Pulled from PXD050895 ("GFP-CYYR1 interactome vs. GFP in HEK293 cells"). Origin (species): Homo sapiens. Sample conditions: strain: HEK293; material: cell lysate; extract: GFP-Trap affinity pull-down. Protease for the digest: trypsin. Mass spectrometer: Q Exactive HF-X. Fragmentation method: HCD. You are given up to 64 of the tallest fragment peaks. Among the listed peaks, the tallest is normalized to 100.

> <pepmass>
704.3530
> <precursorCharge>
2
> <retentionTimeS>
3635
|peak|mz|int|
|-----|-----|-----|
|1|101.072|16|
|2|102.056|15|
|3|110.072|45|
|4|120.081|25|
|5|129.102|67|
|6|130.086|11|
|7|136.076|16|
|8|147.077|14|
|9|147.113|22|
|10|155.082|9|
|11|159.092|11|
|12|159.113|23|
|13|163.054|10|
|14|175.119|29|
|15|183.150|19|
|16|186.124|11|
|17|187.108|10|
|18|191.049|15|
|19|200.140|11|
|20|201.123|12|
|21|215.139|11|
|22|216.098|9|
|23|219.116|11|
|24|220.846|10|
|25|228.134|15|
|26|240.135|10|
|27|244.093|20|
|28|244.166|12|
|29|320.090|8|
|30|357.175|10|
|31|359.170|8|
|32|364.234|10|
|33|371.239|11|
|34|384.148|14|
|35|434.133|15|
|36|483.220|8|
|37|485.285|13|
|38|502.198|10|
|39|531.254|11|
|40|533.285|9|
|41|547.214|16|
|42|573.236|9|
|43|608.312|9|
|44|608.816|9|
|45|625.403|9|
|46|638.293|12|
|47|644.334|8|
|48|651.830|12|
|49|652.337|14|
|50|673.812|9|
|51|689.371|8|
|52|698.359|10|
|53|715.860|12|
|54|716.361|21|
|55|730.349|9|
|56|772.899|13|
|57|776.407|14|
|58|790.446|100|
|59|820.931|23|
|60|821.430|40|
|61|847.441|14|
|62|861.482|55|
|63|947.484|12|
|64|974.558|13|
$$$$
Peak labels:
147.113  y(1)+ +K
790.446  y(7)+
861.482  y(8)+ +A
974.558  y(9)+ +L
191.049  b(2)+ +SC
320.090  b(3)+ +E
434.133  b(4)+ +N
547.214  b(5)+ +L
129.102  y(1)-H2O+
130.086  y(1)-NH3+
651.830  y(12)-H2O++
163.054  a(2)+
357.175  ENL internal
359.170  PFN internal
531.254  PFNTA internal
102.056  imm(E)
120.081  imm(F)
652.337  y(12)-H2O++ 13C
Suggested sequence: SCENLAPFNTALK
Match confidence: 0.99
Close rivals: none
Modified residues: none; Mass error: +3.6 ppm; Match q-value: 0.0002; Protein match: Aminoacyl tRNA synthase complex-interacting multifunctional protein 2 (AIMP2, Q13155); Neutral mass: 1406.691 Da; Residues whose order the peaks leave open: S1-C2, P7-L12